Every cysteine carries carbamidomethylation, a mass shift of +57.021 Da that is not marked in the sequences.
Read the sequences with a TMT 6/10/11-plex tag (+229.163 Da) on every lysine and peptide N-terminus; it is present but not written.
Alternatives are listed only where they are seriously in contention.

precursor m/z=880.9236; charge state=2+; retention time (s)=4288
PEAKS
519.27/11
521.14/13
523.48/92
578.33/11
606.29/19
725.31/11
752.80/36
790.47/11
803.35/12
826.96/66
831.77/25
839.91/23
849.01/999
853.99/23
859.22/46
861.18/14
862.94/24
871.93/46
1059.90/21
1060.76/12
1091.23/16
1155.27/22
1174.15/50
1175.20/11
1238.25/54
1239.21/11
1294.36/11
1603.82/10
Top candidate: ECSPWM(ox)SDFK 90%
Molecular formula: C72[13C]8H119N15[15N]2O23S2; Mass error: +0.6 ppm; Matched intensity: 14%; Bonds covered: 3 of 9; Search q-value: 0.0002; Protein: DNA-dependent protein kinase catalytic subunit (PRKDC, P78527); Species: Homo sapiens; Measured neutral mass: 1759.833 Da; Residues the ladder does not order: E1-S3, P4-M6, S7-D8, F9-K10
Peak identities: y(2) = 523.48 | b(3) = 606.29 | y(4) = 725.31 | p-H2O 2+ = 871.93 | b(8) = 1238.25 | b(8) iso1 = 1239.21

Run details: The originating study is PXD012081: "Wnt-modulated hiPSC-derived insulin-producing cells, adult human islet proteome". In terms of species, the sample is from Homo sapiens. Sample conditions: run type: fraction series; material: hiPSC-derived pancreatic endocrine cells and adult pancreatic islets (mixed in TMT pool); extract: basic pH reversed-phase peptide fraction. Proteins were proteolysed with trypsin. Acquisition: CID on Orbitrap Fusion. Fragments were measured at unit resolution, so match them within 0.5 m/z.